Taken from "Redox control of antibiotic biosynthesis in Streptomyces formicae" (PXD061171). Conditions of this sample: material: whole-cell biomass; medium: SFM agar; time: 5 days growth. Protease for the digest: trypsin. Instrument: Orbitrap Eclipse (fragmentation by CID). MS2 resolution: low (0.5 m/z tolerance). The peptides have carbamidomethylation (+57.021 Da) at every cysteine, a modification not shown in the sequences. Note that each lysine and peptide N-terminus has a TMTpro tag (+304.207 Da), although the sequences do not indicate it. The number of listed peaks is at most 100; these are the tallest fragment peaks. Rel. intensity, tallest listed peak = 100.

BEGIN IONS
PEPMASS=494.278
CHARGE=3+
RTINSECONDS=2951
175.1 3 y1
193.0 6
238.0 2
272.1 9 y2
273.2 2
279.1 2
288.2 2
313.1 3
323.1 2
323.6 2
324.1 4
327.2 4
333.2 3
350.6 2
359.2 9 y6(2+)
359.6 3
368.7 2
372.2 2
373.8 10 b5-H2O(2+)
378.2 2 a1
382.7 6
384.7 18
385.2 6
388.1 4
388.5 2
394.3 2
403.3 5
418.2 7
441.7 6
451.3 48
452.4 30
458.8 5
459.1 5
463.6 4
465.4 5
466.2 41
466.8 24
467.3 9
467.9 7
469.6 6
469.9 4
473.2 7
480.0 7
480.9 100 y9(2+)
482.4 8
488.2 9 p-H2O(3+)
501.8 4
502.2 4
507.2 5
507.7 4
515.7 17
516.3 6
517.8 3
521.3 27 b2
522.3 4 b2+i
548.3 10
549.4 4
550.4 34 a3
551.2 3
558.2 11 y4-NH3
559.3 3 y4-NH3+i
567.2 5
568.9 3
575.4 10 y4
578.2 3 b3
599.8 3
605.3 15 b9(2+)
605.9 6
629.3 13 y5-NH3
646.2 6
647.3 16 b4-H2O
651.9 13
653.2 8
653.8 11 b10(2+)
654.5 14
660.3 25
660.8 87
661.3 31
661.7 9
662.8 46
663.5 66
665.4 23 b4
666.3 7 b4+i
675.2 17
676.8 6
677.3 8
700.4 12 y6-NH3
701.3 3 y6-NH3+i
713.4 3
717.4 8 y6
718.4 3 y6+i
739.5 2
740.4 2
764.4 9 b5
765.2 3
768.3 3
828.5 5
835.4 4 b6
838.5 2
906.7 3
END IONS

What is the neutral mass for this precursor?
M = (m/z − 1.00728) × 3 = 1479.812 Da.

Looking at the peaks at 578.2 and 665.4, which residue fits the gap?
Taking the difference yields 87.2, in agreement with serine (S), residue mass 87.0.

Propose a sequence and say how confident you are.
TDGSVAAFRPR, near certain

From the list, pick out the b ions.
b2, b3, b4, b5, b6, b9 and b10.

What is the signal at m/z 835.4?
m/z 835.4 is due to b6, that is, the first 6 residues (TDGSVA), charge 1+.